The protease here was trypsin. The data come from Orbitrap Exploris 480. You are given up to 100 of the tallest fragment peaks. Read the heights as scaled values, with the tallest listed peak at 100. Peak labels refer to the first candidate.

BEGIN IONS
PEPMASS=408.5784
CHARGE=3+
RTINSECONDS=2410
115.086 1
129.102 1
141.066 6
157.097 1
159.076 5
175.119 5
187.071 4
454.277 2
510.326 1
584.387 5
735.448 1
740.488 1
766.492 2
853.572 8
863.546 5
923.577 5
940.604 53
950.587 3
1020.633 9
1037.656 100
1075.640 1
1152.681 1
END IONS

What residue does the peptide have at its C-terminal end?
Residue: arginine (R).

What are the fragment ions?
159.076	a2
175.119	y1
187.071	b2
454.277	internal PSLR
510.326	y9-H2O++
584.387	y5
740.488	y6
853.572	y7
923.577	y8-NH3
940.604	y8
1020.633	y9-NH3
1037.656	y9
1152.681	y10

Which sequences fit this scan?
ADPSLRPALKR 99%

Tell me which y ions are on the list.
y1, y5, y6, y7, y8, y9 and y10.

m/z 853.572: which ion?
Peak at m/z 853.572, assigned y7: the last 7 residues (LRPALKR), charge 1+.